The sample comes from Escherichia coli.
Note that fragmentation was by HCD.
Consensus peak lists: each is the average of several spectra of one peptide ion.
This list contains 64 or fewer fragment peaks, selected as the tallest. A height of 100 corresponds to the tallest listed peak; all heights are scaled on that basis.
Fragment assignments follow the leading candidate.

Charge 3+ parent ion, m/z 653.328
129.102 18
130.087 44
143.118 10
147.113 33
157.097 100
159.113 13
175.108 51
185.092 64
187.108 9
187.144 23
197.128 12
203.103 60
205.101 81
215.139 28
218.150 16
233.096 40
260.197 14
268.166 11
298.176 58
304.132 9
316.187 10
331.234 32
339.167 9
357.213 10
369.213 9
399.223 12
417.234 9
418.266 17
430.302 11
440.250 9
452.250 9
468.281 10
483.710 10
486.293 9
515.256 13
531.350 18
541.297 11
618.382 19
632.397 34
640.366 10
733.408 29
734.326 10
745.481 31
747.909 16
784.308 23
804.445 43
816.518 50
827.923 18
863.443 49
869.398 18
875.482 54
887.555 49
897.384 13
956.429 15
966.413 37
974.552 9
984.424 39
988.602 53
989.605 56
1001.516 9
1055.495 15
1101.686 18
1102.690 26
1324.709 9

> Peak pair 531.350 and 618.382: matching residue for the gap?
The spacing comes out at 87.032. That corresponds to serine (S), residue mass 87.032.

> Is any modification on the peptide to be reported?
Yes. Modification(s): carbamidomethylation on C4 and a sodium ion in place of a proton on D14.

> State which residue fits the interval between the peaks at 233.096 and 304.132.
The observed gap, 71.036, agrees with the residue mass of alanine (A), 71.037.

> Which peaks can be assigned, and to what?
147.113 is y1 +K, 260.197 is y2 +I, 331.234 is y3 +A, 418.266 is y4 +S, 531.350 is y5 +L, 618.382 is y6 +S, 1324.709 is y14, 747.909 is y16^2+ +GI, 827.923 is y17^2+ +C[Carbamidomethyl], 863.443 is y18^2+ +A, 233.096 is b2 +TM, 304.132 is b3 +A, 129.102 is y1-18, 130.087 is y1-17, 205.101 is a2, 357.213 is internal GLSV

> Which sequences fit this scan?
#1 TMAC[Carbamidomethyl]GIAGLSVAADSLSAIK plus a sodium ion in place of a proton (+21.982 Da), site not determined (high)

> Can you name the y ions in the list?
y1, y2, y3, y4, y5, y6, y14, y16, y17 and y18.

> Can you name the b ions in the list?
b2 and b3.

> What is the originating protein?
Formate acetyltransferase 1 (pflB, P09373), residues 522 to 541.